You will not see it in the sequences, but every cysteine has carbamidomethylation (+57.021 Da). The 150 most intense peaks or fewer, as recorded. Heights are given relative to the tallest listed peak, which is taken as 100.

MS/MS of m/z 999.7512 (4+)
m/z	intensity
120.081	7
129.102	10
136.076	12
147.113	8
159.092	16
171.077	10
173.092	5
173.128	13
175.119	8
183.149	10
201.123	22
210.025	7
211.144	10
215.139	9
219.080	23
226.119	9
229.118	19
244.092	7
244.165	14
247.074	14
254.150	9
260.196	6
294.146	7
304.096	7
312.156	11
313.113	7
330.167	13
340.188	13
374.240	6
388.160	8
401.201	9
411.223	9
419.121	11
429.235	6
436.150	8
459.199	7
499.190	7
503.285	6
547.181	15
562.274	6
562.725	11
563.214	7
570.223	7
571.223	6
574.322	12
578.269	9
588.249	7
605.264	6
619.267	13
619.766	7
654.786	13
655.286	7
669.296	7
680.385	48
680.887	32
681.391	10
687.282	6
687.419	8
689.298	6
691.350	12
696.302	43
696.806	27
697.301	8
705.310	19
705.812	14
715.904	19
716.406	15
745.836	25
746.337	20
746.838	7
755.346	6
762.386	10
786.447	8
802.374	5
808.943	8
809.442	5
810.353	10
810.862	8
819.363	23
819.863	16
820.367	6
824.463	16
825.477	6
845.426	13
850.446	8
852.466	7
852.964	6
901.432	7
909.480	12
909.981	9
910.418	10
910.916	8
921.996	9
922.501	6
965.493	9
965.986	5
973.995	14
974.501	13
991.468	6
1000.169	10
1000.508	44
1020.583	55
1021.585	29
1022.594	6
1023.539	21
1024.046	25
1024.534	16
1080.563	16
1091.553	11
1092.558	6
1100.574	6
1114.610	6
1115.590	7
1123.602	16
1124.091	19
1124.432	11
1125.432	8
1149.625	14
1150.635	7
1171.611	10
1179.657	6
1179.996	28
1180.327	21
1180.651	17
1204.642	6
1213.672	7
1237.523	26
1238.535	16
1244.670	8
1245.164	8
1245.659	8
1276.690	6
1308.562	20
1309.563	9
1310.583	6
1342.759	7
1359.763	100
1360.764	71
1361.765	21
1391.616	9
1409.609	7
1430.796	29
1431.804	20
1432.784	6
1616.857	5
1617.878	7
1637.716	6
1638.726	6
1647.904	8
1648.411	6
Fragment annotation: 147.113: y1 +K, 260.196: y2 +L, 374.240: y3 +N, 503.285: y4 +E, 574.322: y5 +A, 824.463: y7 +HL, 1020.583: y9 +PV, 1149.625: y10 +E, 1359.763: y12 +PL, 680.385: y12²⁺, 1430.796: y13 +A, 715.904: y13²⁺, 808.943: y14²⁺ +W, 852.466: y15²⁺ +S, 909.480: y16²⁺ +N, 973.995: y17²⁺ +E, 1023.539: y18²⁺ +V, 1123.602: y20²⁺ +SI, 247.074: b2 +DM, 304.096: b3 +G, 419.121: b4 +D, 547.181: b5 +Q, 562.725: b11²⁺, 1237.523: b12 +I, 619.267: b12²⁺, 1308.562: b13 +A, 654.786: b13²⁺, 1409.609: b14 +T, 705.310: b14²⁺, 1637.716: b16 +VE, 819.363: b16²⁺, 129.102: y1-H2O, 965.493: y17-NH3²⁺, 696.302: b14-H2O²⁺, 745.836: b15-H2O²⁺, 810.353: b16-H2O²⁺, 910.418: b18-H2O²⁺, 219.080: a2, 173.092: AT internal, 173.128: TV-CO internal, 183.149: PL-CO internal, 201.123: TV internal, 211.144: PL internal, 226.119: QP internal, 229.118: VE internal, 244.092: DQ internal, 312.156: TVE-H2O internal, 330.167: TVE internal, 340.188: PLE internal, 388.160: NSW internal, 401.201: ATVE internal, 411.223: APLE internal, 429.235: VEIS internal, 459.199: NSWA internal, 578.269: PSGHQA internal, 159.092: Imm-W, 619.766: b12²⁺ iso1, 655.286: b13²⁺ iso1, 680.887: y12²⁺ iso1, 681.391: y12²⁺ iso2, 696.806: b14-H2O²⁺ iso1, 697.301: b14-H2O²⁺ iso2, 705.812: b14²⁺ iso1, 716.406: y13²⁺ iso1, 746.337: b15-H2O²⁺ iso1, 746.838: b15-H2O²⁺ iso2, 809.442: y14²⁺ iso1, 810.862: b16-H2O²⁺ iso1, 819.863: b16²⁺ iso1, 820.367: b16²⁺ iso2, 852.964: y15²⁺ iso1, 909.981: y16²⁺ iso1, 910.916: b18-H2O²⁺ iso1, 974.501: y17²⁺ iso1, 1021.585: y9 iso1, 1022.594: y9 iso2, 1024.046: y18²⁺ iso1, 1150.635: y10 iso1, 1238.535: b12 iso1, 1309.563: b13 iso1, 1360.764: y12 iso1, 1361.765: y12 iso2, 1431.804: y13 iso1, 1638.726: b16 iso1
Match: DMGDQPSGHQAIATVEISIVENSWAPLEPVHLAENLK
Match confidence: 99%
Modifications: none; Molecular formula: C175H275N47O58S; Mass error: +0.6 ppm; Bond coverage: 25 of 36; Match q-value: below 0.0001; Protein's organism: Mus musculus; Observed mass: 3994.976 Da; Stretches of unproven order: D1-M2, P6-A11, V15-E16, S18-I19, P26-L27, P29-V30, H31-L32

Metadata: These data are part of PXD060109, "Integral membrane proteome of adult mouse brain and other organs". Species sampled: Mus musculus. The sample: genotype: wild type; material: kidney; extract: integral membrane fraction (carbonate-extracted); time: adult. The protein sample was treated with trypsin for digestion.